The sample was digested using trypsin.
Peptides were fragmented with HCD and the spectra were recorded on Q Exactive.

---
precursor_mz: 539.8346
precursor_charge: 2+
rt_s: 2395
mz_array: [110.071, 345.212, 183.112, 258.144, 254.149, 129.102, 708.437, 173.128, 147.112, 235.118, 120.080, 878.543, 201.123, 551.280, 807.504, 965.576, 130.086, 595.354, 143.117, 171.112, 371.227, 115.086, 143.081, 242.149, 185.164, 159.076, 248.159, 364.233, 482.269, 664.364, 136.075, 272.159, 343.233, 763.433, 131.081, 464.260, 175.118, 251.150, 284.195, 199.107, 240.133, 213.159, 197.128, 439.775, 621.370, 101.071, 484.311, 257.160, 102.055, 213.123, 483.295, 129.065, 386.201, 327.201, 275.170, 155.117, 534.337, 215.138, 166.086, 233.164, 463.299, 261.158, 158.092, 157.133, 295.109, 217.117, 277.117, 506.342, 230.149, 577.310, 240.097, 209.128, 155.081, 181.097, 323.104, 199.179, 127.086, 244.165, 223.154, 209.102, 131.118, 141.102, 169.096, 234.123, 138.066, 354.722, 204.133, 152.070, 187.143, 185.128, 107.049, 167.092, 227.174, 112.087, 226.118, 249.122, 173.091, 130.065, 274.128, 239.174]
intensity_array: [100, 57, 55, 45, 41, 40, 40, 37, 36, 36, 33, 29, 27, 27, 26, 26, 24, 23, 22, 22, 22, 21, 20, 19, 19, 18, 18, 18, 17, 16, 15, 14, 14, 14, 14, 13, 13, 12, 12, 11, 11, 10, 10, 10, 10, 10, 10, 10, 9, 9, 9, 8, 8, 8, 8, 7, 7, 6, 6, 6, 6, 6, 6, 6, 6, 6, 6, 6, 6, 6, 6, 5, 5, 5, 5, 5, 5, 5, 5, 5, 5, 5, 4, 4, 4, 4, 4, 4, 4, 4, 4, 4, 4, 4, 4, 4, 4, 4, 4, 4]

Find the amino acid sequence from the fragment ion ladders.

For precursor m/z 539.8346 and charge 2+: neutral mass 1077.655 Da.

y-ion ladder, read starting at the C-terminus, from H2O plus a proton (19.018):
y1 147.112: +128.094 = K
y2 248.159: +101.047 = T
y3 345.212: +97.053 = P
y4 482.269: +137.057 = H
y5 595.354: +113.085 = L/I
y6 708.437: +113.083 = L/I
y7 807.504: +99.067 = V
y8 878.543: +71.039 = A
y9 965.576: +87.033 = S
Delta mass, final y ion to intact peptide (MH+): 113.09 = L/I

b ions read from the N-terminal end; the starting point is a proton (1.007):
b2 201.123: +200.116 = a gap that could be L/I + S, or T + V
b3 272.159: +71.036 = A
b4 371.227: +99.068 = V
b5 484.311: +113.084 = L/I

Match = ISAVILHPTK, mass (calc.) = 1077.655 Da. Telling L from I takes more than these masses.

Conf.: 0.99
Peak assignments:
147.112: y1 +K
248.159: y2 +T
345.212: y3 +P
482.269: y4 +H
595.354: y5 +L
708.437: y6 +I
354.722: y6^2
807.504: y7 +V
878.543: y8 +A
439.775: y8^2
965.576: y9 +S
483.295: y9^2
201.123: b2 +IS
272.159: b3 +A
371.227: b4 +V
484.311: b5 +I
129.102: y1-H2O
130.086: y1-NH3
230.149: y2-H2O
327.201: y3-H2O
464.260: y4-H2O
183.112: b2-H2O
254.149: b3-H2O
173.128: a2
244.165: a3
343.233: a4
131.081: int. SA-CO
143.117: int. AV-CO
159.076: int. SA
171.112: int. AV
181.097: int. PT-H2O
185.164: int. VI-CO
199.107: int. PT
199.179: int. IL-CO
213.159: int. VI
223.154: int. LH-CO
227.174: int. IL
235.118: int. HP
240.133: int. SAV-H2O
251.150: int. LH
258.144: int. SAV
284.195: int. AVI
364.233: int. ILH
463.299: int. VILH
110.071: immonium H